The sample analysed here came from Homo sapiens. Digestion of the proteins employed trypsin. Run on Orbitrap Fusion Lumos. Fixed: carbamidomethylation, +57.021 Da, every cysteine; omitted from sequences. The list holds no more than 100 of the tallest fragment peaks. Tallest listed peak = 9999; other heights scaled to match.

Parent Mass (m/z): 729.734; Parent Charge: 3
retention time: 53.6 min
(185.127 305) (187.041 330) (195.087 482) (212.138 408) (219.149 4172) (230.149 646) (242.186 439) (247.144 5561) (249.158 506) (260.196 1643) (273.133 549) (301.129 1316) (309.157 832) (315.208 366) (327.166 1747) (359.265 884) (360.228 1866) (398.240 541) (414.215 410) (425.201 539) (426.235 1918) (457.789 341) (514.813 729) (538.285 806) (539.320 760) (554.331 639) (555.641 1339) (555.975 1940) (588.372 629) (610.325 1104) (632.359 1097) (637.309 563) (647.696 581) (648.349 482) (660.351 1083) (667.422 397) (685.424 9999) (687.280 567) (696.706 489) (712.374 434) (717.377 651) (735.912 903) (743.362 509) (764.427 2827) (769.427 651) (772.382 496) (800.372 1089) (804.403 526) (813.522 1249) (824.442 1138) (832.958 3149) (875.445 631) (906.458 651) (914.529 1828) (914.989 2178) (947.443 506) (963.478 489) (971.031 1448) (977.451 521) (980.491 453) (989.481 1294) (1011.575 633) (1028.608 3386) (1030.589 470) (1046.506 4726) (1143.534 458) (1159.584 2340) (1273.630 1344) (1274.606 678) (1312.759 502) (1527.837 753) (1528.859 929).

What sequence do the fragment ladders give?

Since the precursor at m/z 729.734 has charge 3+, its neutral mass is 2186.180 Da.

Stepping through the y ions from the C-terminus, beginning from water plus a proton (19.018):
y2 260.196: +241.178 = a gap that fits K + L/I (order open)
y3 359.265: +99.069 = V
y5 588.372: +229.107 = a gap that fits Q + T (order open)
y6 685.424: +97.052 = P
y7 813.522: +128.098 = K
y9 1028.608: +215.086 = a gap that fits N + T, or Q + S (order open)
y ion 1312.759: +284.151 = a gap that fits Q + R (order open)
y ion 1527.837: +215.078 = a gap that fits N + T, or Q + S (order open)
What remains between the final y ion and the whole peptide (MH+)? 659.35 = an open gap

From a start of one proton (1.007), the b ions read from the N-terminal end:
b2 247.144: +246.137 = a gap that fits F + V (order open)
b3 360.228: +113.084 = L/I
b5 660.351: +300.123 = a gap that fits H + Y, or N + W (order open)
b6 717.377: +57.026 = G
b7 804.403: +87.026 = S
b8 875.445: +71.042 = A
b9 989.481: +114.036 = N
b10 1046.506: +57.025 = G
b11 1159.584: +113.078 = L/I
b12 1273.630: +114.046 = N

Between the cleavages of b 1273.630 and y 813.522, by the precursor mass: 101.04 = T

That gives {246.137}L{300.123}GSANGLNTKP{229.107}V{241.178}; these steps do not settle the rest. L stands for leucine or isoleucine, which have the same mass.

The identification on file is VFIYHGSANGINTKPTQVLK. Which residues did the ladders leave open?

246.137 = VF (calculated 246.137)
300.123 = YH (calculated 300.122)
229.107 = TQ (calculated 229.106)
241.178 = LK (calculated 241.179)
Calculated mass 2186.185 Da; observed 2186.180 Da.

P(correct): 0.99
Marked peaks: 195.087: int(HG); 212.138: int(TK-H2O); 219.149: a2; 230.149: int(TK); 242.186: y2-H2O; 247.144: b2; 260.196: y2; 273.133: int(YH-CO); 301.129: int(YH); 309.157: int(PTQ-H2O); 327.166: int(PTQ); 359.265: y3; 360.228: b3; 414.215: int(IYH); 426.235: int(PTQV); 457.789: y8^2; 514.813: y9^2; 539.320: int(PTQVL); 588.372: y5; 632.359: a5; 660.351: b5; 667.422: y6-H2O; 685.424: y6; 717.377: b6; 735.912: y14^2; 764.427: y15^2; 804.403: b7; 813.522: y7; 824.442: y16-NH3^2; 832.958: y16^2; 875.445: b8; 906.458: b17-NH3^2; 971.031: y18^2; 989.481: b9; 1011.575: y9-NH3; 1028.608: y9; 1046.506: b10; 1159.584: b11; 1273.630: b12; 1312.759: y12; 1527.837: y15